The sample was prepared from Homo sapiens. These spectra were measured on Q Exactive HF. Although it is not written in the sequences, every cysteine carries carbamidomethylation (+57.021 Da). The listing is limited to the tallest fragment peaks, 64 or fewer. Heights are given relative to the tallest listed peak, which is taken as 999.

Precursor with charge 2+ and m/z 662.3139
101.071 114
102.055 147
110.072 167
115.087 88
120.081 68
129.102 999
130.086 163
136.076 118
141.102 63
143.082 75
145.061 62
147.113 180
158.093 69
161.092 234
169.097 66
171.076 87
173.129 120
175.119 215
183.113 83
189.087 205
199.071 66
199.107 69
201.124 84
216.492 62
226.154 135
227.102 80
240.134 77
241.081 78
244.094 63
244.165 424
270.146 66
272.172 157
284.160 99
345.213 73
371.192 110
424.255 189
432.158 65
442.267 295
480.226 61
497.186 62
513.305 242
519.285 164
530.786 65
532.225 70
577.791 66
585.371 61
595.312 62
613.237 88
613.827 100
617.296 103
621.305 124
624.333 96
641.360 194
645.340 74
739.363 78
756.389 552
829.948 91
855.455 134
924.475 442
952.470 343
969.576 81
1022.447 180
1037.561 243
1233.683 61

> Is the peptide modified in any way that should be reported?
Yes, phosphorylation on S4.

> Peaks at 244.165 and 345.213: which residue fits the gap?
The match is threonine (T): gap 101.048, residue mass 101.048.

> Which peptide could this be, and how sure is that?
TSLS(+79.97)VDQAPTPK
Reliability: very strong
Alternatives: -

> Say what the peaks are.
101.071 = imm(Q), 129.102 = y1-H2O, 130.086 = y1-NH3, 141.102 = AP-CO internal, 147.113 = y1, 161.092 = a2, 169.097 = AP internal, 171.076 = b2-H2O, 173.129 = SL-CO internal, 183.113 = SL-H2O internal, 189.087 = b2, 199.107 = PT internal, 201.124 = SL internal, 226.154 = y2-H2O, 244.094 = DQ internal, 244.165 = y2, 270.146 = APT internal, 284.160 = b3-H2O, 345.213 = y3, 371.192 = b4-H3PO4, 424.255 = y4-H2O, 442.267 = y4, 513.305 = y5, 519.285 = y10-H3PO4 2+, 624.333 = y6-NH3, 641.360 = y6, 739.363 = y7-NH3, 756.389 = y7, 855.455 = y8, 924.475 = y9-H3PO4, 1022.447 = y9, 1037.561 = y10-H3PO4